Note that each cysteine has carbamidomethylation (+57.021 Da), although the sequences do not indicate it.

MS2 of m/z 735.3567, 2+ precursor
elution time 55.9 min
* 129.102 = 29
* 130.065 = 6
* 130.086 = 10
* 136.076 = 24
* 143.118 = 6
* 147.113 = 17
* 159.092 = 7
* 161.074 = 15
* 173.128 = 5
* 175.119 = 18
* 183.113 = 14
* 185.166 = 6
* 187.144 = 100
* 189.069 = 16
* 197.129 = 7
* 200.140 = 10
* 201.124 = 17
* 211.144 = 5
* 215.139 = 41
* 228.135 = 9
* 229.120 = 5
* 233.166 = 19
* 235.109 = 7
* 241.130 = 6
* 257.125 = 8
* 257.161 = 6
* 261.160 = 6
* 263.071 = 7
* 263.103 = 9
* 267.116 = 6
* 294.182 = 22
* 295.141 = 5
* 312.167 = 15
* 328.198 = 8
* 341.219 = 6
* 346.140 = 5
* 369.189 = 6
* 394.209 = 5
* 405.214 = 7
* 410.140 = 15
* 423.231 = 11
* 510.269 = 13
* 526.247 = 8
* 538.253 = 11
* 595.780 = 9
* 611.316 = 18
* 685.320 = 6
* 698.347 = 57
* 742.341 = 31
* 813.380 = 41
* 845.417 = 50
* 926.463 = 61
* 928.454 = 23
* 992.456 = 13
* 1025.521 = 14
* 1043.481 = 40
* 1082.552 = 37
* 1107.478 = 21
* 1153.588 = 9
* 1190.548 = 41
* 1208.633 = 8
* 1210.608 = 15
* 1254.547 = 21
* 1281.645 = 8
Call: GMAGAGVLAGFDEFK
Est. probability: 99%
Mods: none | Calculated monoisotopic mass: 1468.7021 Da | Explained intensity: 34% | Bond coverage: 12 of 14 | Measured neutral mass: 1468.699 Da
Assigned peaks:
147.113 → y1 +K
294.182 → y2 +F
538.253 → y4 +DE
685.320 → y5 +F
742.341 → y6 +G
813.380 → y7 +A
926.463 → y8 +L
1025.521 → y9 +V
1082.552 → y10 +G
1153.588 → y11 +A
1210.608 → y12 +G
1281.645 → y13 +A
189.069 → b2 +GM
129.102 → y1-H2O
130.086 → y1-NH3
405.214 → y3-H2O
526.247 → b7-H2O
161.074 → a2
228.135 → internal-AGV
257.125 → internal-AGAG
341.219 → internal-AGVL

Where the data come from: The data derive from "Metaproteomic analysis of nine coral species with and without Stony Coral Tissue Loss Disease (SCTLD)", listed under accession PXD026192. Conditions of this sample: organism: Meandrina meandrites; material: coral nubbin (tissue with skeleton). The sample was digested using trypsin. Acquired on Orbitrap Fusion Lumos.